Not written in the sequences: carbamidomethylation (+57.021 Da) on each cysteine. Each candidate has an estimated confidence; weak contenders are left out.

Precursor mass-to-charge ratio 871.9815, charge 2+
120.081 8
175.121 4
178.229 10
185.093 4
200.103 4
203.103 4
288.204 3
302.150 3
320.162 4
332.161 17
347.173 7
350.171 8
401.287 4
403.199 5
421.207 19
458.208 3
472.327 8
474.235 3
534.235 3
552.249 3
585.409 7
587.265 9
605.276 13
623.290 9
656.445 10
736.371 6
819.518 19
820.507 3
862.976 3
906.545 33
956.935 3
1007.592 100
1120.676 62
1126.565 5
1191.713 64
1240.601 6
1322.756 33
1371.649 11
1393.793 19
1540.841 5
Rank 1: TTFAMAITSYALALIR
Estimated confidence: very high, 99%
Lower-ranked matches: -
Calculated monoisotopic mass: 1741.9437 Da; Mass error: +2.7 ppm; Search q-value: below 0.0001; Precursor neutral mass: 1741.948 Da
Interpreted peaks: y1 175.121, y2 288.204, y3 401.287, y4 472.327, y5 585.409, y6 656.445, y7 819.518, y8 906.545, y9 1007.592, y10 1120.676, y11 1191.713, y12 1322.756, y13 1393.793, y14 1540.841, b2 203.103, b3 350.171, b4 421.207, b5 552.249, b6 623.290, b7 736.371, b2-18 185.093, b3-18 332.161, b4-18 403.199, b5-18 534.235, b6-18 605.276, precursor-18^2 862.976, int. TFA-18 302.150, int. TFA 320.162, imm F 120.081

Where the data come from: Digestion protease: trypsin. Fragmentation: HCD; instrument: Orbitrap Fusion Lumos.